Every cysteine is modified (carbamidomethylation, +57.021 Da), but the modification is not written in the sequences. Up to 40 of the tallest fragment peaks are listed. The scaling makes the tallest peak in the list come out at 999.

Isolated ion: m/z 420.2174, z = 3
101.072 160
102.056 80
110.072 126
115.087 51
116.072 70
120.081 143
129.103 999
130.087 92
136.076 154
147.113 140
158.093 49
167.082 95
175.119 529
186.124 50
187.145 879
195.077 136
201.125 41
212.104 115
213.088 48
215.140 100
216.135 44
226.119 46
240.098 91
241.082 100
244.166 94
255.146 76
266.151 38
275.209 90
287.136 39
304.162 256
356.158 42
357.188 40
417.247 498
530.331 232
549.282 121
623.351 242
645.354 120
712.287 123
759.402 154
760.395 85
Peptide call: QEGGKNDLLER (confidence 99%)
Theoretical neutral mass: 1257.6313 Da | Explained intensity: 38% | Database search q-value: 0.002 | Taxon: Neurospora crassa | Precursor neutral mass: 1257.630 Da | Residues the ladder does not order: Q1-K5
Peak labels:
101.072 160 a1
102.056 80 immonium E
110.072 126 ?
115.087 51 ?
116.072 70 ?
120.081 143 ?
129.103 999 ?
130.087 92 ?
136.076 154 ?
147.113 140 ?
158.093 49 y1-NH3
167.082 95 ?
175.119 529 y1
186.124 50 ?
187.145 879 ?
195.077 136 ?
201.125 41 ?
212.104 115 ?
213.088 48 ?
215.140 100 ?
216.135 44 ?
226.119 46 ?
240.098 91 b2-H2O
241.082 100 b2-NH3
244.166 94 ?
255.146 76 ?
266.151 38 ?
275.209 90 ?
287.136 39 a3
304.162 256 y2
356.158 42 b7-H2O²⁺
357.188 40 internal GGKN
417.247 498 y3
530.331 232 y4
549.282 121 ?
623.351 242 ?
645.354 120 y5
712.287 123 b7-NH3
759.402 154 y6
760.395 85 ?

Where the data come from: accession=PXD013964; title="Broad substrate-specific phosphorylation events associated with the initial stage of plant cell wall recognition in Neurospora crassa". The sample originates from Neurospora crassa. Protein digestion was performed with trypsin. Instrument used: Q Exactive.